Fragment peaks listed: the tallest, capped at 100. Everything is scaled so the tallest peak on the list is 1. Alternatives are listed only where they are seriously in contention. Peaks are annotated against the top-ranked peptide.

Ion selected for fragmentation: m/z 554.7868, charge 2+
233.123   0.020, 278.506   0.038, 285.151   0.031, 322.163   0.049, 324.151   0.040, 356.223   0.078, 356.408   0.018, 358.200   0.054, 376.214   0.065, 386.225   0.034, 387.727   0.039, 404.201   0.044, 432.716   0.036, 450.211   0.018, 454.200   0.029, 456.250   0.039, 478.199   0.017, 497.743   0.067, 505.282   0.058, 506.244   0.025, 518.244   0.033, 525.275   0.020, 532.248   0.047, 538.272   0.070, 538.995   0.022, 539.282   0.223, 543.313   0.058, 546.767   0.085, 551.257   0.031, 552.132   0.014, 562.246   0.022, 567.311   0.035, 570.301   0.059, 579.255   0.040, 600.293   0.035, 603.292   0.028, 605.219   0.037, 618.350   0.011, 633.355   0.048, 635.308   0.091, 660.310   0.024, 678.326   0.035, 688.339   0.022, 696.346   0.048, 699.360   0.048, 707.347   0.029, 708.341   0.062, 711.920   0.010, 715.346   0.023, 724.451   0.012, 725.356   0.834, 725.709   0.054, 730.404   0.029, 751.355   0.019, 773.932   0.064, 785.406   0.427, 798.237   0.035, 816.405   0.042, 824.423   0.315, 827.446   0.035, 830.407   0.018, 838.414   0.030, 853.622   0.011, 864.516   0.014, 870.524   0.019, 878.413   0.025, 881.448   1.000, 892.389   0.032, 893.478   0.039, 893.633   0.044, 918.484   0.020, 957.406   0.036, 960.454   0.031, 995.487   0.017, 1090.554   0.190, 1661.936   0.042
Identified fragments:
* 376.214 = y3
* 539.282 = y4
* 725.356 = y5
* 824.423 = y6
* 881.448 = y7
* 285.151 = b4
* 570.301 = b6
* 358.200 = y3-H2O
* 707.347 = y5-H2O
* 708.341 = y5-NH3
* 404.201 = y6-NH3++
* 432.716 = y7-NH3++
* 715.346 = b7-H2O
* 579.255 = internal-WYQT
ID: GGLGVWYQTK
Estimated confidence: confident, 99%
Mods: none
Elemental formula: C52H77N13O14
Error: -11.0 ppm
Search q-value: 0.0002
Protein match: Translation initiation factor eIF2B subunit gamma (PDIGIT_LOCUS9487, A0A9W4UJC5)
Species: Periconia digitata
Residues the ladder does not order: G1-L3, Q8-K10

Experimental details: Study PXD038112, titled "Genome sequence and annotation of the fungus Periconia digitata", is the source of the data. The sample was sourced from Periconia digitata. Cleaved with trypsin. Acquired on timsTOF Pro.